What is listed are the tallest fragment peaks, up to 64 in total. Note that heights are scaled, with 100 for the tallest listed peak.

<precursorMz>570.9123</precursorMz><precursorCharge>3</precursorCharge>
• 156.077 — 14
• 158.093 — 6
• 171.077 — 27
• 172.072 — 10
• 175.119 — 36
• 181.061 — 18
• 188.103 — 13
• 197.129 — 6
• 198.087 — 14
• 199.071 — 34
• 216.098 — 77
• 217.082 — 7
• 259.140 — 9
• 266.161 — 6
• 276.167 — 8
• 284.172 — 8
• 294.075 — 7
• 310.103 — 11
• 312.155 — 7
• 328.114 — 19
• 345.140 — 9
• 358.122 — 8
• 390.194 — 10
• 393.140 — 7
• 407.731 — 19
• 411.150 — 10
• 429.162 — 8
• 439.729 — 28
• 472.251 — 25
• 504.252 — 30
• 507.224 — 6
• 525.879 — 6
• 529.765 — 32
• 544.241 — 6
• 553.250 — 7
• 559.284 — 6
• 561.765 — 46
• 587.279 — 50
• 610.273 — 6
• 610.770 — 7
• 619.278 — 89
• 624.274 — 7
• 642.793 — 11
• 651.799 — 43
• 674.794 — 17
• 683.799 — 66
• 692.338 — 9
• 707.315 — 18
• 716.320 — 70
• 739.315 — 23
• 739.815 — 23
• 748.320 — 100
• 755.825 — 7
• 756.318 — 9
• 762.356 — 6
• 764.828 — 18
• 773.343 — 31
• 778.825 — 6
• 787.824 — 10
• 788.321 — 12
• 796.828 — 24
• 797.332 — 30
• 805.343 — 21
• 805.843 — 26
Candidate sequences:
  TNEEDDEVREAM[Oxidation]TR, probability 99%
Modified residues: oxidation on M12
Chemical formula: C65H107N21O31S
Mass error: -0.7 ppm
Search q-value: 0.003
Protein: Double-strand break repair protein MRE11 (MRE11, P49959)
Protein positions: 512-525
Organism: Homo sapiens
Measured neutral mass: 1709.715 Da
Specificity: one end was not made by the enzyme
Fragment matches: 158.093 y1-NH3+, 175.119 y1+, 188.103 a2+, 198.087 b2-H2O+, 199.071 b2-NH3+, 216.098 b2+, 259.140 y2-NH3+, 276.167 y2+, 328.114 b3-NH3+, 345.140 b3+, 390.194 y6++, 407.731 y7-CH4SO++, 439.729 y7++, 472.251 y8-CH4SO++, 504.252 y8++, 529.765 y9-CH4SO++, 553.250 y9-NH3++, 559.284 y5-CH4SO+, 561.765 y9++, 587.279 y10-CH4SO++, 610.273 y10-H2O++, 610.770 y10-NH3++, 619.278 y10++, 651.799 y11-CH4SO++, 674.794 y11-H2O++, 683.799 y11++, 716.320 y12-CH4SO++, 739.315 y12-H2O++, 739.815 y12-H2O++ isotope, 748.320 y12++, 762.356 y6-NH3+, 773.343 y13-CH4SO++, 796.828 y13-NH3++, 797.332 y13-NH3++ isotope, 805.343 y13++, 805.843 y13++ isotope

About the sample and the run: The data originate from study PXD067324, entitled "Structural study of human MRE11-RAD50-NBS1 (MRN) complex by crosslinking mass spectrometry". This sample is of Homo sapiens origin. The sample: material: purified recombinant MRN complex with ATM and DNA; strain: Expi293F (expression host); treatment: BS3 crosslinking with 80 bp dsDNA, ATP and ATM; extract: in-gel trypsin digest. Peptides were generated by digestion with trypsin. Instrument: Orbitrap Exploris 480. Fragments with a clear isotope pattern were recalculated as singly charged ions.